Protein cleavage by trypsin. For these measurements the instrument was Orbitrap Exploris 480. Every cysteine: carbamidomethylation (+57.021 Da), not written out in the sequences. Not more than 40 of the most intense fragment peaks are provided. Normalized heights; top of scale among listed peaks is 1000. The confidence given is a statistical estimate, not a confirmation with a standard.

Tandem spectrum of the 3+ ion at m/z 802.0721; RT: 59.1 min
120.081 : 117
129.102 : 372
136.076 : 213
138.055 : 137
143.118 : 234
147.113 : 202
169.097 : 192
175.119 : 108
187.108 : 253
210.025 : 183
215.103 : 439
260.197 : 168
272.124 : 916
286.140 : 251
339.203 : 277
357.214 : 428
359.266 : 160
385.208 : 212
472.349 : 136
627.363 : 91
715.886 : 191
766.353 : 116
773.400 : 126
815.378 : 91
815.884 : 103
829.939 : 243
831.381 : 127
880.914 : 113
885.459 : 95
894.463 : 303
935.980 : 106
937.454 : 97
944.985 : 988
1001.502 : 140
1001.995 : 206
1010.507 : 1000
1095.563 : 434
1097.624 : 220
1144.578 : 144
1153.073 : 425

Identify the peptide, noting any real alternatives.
{"VDGLMTEIDDRDDNNTKLVLK": "high, 99%"}

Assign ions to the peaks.
1010.507: y17 2+
944.985: y16 2+
272.124: b3
215.103: b2
1095.563: y19 2+
357.214: a4
1153.073: y20 2+
129.102: y1-H2O
894.463: y15 2+
187.108: a2
286.140: internal DGL
829.939: y14 2+
385.208: b4
1001.995: y17-NH3 2+
147.113: y1
715.886: y12 2+
260.197: y2
359.266: y3
1001.502: y17-H2O 2+
472.349: y4
773.400: y13 2+
935.980: y16-H2O 2+
885.459: y15-H2O 2+